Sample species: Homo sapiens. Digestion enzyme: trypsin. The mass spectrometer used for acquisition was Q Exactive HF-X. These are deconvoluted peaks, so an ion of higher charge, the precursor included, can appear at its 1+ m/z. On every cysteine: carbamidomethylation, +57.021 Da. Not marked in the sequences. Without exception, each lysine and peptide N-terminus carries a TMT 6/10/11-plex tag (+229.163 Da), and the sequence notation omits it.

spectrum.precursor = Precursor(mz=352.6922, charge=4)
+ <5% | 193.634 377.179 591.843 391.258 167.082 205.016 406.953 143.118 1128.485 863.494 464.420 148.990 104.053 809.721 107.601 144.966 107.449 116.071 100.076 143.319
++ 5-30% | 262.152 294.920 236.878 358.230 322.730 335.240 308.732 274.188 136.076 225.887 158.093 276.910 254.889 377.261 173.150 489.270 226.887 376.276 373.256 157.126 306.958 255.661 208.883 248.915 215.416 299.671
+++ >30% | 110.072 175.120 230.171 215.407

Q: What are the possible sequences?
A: QMHNGTHVVR
Confidence: almost certain

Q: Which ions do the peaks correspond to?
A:
mz,ion
110.07,immonium H
175.12,y1
230.17,whole tag
358.23,b1
274.19,y2
158.09,y1-NH3
489.27,b2
373.26,y3
255.66,y4++
104.05,immonium M

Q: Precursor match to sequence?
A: Calculation gives m/z 352.6924, hence an error of -0.5 ppm.

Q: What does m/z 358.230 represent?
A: m/z 358.230 is labelled b1, which refers to the first residue (Q), charge 1+.

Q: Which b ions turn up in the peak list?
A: b1 and b2.

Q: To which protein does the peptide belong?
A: Signal-transducing adaptor protein 2 (STAP2, Q9UGK3), residues 193 to 202.